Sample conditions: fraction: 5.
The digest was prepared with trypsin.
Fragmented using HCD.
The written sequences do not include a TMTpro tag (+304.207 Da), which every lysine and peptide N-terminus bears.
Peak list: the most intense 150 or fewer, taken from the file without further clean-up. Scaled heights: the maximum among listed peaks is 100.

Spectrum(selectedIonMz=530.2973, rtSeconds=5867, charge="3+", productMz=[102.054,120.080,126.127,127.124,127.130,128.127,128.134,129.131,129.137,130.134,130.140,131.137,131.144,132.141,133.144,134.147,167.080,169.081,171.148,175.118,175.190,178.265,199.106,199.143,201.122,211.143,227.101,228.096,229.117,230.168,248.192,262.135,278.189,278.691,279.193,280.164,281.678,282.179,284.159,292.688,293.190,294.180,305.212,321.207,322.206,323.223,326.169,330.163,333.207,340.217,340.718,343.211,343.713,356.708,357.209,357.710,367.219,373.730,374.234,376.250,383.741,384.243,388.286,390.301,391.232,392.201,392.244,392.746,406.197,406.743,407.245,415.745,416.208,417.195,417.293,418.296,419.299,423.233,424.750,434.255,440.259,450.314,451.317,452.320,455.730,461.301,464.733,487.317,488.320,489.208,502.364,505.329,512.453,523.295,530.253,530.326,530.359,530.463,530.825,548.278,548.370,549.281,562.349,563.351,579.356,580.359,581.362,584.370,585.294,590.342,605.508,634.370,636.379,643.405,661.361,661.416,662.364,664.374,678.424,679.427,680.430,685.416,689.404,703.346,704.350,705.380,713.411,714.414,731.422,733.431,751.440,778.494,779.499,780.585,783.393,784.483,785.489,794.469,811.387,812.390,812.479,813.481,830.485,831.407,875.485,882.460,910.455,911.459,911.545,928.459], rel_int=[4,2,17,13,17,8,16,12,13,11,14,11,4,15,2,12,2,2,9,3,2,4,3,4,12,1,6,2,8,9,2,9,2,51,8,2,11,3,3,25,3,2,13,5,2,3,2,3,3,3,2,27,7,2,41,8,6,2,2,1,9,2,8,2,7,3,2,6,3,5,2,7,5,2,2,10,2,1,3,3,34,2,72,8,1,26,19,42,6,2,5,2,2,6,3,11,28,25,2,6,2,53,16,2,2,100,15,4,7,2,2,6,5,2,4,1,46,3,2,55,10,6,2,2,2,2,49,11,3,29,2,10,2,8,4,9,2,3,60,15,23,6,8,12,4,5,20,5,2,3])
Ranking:
1) LS[Phospho]PEVVEK | confident, 99%
Neutral mass: 1587.870 Da | Termini: one end was not made by the enzyme
Assignments: 102.05: imm. E, 126.13: reporter ion, 127.12: reporter ion, 127.13: reporter ion, 128.13: reporter ion, 128.13: reporter ion, 129.13: reporter ion, 129.14: reporter ion, 130.13: reporter ion, 130.14: reporter ion, 131.14: reporter ion, 131.14: reporter ion, 132.14: reporter ion, 133.14: reporter ion, 134.15: reporter ion, 171.15: int. VV-CO, 199.11: int. PE-CO, 199.14: int. VV, 201.12: int. EV-CO, 227.10: int. PE, 229.12: int. EV, 281.68: y2-H2O(2+), 282.18: y2-H2O(2+)+i, 305.21: whole tag, 326.17: int. PEV, 340.22: y3(2+), 340.72: y3(2+)+i, 390.30: a1, 418.30: b1, 419.30: b1+i, 451.32: y1, 452.32: y1+i, 487.32: b2-H3PO4, 488.32: b2-H3PO4+i, 562.35: y2-H2O, 563.35: y2-H2O+i, 580.36: y2, 581.36: y2+i, 584.37: b3-H3PO4, 585.29: b2, 661.42: y3-H2O, 679.43: y3, 680.43: y3+i, 713.41: b4-H3PO4, 714.41: b4-H3PO4+i, 778.49: y4, 779.50: y4+i, 783.39: a4, 811.39: b4, 812.39: b4+i, 812.48: b5-H3PO4, 813.48: b5-H3PO4+i, 882.46: a5, 910.46: b5, 911.46: b5+i, 911.55: b6-H3PO4